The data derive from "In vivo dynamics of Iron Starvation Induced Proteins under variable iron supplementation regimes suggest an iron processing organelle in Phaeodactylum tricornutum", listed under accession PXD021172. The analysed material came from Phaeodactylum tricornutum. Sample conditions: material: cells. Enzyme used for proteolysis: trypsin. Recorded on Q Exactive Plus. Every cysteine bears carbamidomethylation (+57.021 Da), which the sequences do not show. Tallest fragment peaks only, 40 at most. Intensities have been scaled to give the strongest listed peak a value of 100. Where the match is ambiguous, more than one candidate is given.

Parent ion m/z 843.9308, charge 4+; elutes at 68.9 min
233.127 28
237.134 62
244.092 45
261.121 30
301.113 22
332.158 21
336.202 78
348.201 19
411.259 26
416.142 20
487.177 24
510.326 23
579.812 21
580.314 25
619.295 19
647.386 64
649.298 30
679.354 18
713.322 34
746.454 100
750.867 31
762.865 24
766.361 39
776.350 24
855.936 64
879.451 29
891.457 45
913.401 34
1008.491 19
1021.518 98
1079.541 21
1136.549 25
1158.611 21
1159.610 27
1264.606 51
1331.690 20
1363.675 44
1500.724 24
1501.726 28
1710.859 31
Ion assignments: 619.30 y5 | 766.36 y6 | 879.45 y7 | 1008.49 y8 | 1136.55 y9 | 1264.61 y10 | 1363.68 y11 | 1500.72 y12 | 750.87 y12^2+ | 1710.86 y14 | 855.94 y14^2+ | 891.46 y15^2+ | 1021.52 y17^2+ | 237.13 b2 | 336.20 b3 | 647.39 b6 | 746.45 b7 | 1331.69 b13 | 233.13 internal PY-28 | 244.09 internal DQ | 261.12 internal PY | 301.11 internal GDQ | 332.16 internal PYA | 348.20 internal PLH | 411.26 internal VPTL | 416.14 internal GDQD | 510.33 internal PTLVV | 679.35 internal PYAPLH | 1501.73 y12 isotope
Candidate sequences: {"VHVPTLVVAGDQDPYAPLHVQQELFCNLGR": "99%"}
PTMs: only the fixed ones
Molecular formula: C151H234N42O44S
Calculated monoisotopic mass: 3371.7085 Da
Backbone bonds with an ion: 15 of 29
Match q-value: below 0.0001
From protein: AB hydrolase-1 domain-containing protein (PTTT1_LOCUS54450, A0A8J9X9G7)
Residues the ladder does not order: V1-H2, P4-L6, V8-D13, P14-Y15, P17-L18, C26-R30